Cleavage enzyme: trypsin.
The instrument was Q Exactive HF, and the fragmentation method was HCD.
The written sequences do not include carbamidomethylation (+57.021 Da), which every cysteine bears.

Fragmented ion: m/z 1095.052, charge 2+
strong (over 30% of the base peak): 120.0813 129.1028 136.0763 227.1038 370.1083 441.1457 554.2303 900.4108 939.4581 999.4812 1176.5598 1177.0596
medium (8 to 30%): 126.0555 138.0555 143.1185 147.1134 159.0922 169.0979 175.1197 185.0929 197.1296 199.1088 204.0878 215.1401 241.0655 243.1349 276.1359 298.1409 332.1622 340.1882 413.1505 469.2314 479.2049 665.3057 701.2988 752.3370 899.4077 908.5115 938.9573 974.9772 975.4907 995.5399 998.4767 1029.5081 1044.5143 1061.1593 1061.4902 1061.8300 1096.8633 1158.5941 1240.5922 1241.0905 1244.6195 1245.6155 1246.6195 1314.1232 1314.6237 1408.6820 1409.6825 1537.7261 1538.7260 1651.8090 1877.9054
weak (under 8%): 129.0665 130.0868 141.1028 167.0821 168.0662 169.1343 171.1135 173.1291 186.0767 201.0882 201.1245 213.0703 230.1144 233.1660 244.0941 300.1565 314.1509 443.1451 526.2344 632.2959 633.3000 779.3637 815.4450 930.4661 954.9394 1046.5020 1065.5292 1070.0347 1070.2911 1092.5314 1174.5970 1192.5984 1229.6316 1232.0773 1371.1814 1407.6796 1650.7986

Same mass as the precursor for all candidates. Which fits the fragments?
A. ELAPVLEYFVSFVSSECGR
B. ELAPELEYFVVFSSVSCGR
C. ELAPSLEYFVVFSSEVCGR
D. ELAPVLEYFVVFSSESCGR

Answer: B
Number of matched b and y ions: 2 for A, 10 for B, 2 for C and 3 for D.

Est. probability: 98%
Fragment ions: 120.0813 is immonium F; 136.0763 is immonium Y; 175.1197 is y1; 215.1401 is a2; 243.1349 is b2; 479.2049 is y4; 665.3057 is y6; 752.3370 is y7; 899.4077 is y8; 998.4767 is y9; 1092.5314 is b9; 1244.6195 is y11; 1407.6796 is y12